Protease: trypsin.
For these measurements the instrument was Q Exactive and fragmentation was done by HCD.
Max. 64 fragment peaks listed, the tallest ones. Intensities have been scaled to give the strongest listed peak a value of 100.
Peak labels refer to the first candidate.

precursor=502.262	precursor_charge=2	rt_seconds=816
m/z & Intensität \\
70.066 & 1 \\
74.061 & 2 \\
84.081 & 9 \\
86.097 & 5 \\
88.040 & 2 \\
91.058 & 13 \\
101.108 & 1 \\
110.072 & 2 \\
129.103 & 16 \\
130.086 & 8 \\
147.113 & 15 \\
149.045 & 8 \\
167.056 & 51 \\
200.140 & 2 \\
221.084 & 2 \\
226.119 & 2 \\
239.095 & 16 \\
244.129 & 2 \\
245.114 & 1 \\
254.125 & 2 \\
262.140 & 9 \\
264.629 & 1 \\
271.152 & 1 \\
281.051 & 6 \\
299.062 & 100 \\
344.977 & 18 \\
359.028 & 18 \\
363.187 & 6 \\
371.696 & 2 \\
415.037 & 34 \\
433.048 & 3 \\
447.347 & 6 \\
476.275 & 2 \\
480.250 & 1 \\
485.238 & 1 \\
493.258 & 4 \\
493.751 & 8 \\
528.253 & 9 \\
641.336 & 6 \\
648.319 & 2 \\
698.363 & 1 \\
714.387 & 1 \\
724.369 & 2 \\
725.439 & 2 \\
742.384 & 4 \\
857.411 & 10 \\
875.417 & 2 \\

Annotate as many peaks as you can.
[(74.061, "imm. T"), (84.081, "imm. K-NH3"), (86.097, "imm. L/I"), (88.040, "imm. D"), (101.108, "imm. K"), (129.103, "y1-H2O"), (130.086, "y1-NH3"), (147.113, "y1"), (244.129, "y2-H2O"), (245.114, "y2-NH3"), (254.125, "b2-NH3"), (262.140, "y2"), (264.629, "b4^2+"), (271.152, "b2"), (363.187, "y3"), (371.696, "b6^2+"), (476.275, "y4"), (493.258, "precursor-H2O^2+"), (493.751, "precursor-NH3^2+"), (528.253, "b4"), (641.336, "b5"), (714.387, "a6"), (724.369, "b6-H2O"), (742.384, "b6"), (857.411, "b7")]

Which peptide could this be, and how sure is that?
NRQEITDK
Confidence: secure
Alternative assignments: none

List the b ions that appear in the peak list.
b2, b4, b5, b6 and b7.

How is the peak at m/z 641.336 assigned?
m/z 641.336 is due to b5, that is, the first 5 residues (NRQEI), charge 1+.

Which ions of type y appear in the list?
y1, y2, y3 and y4.

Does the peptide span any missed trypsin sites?
1, on the C-terminal side of R2.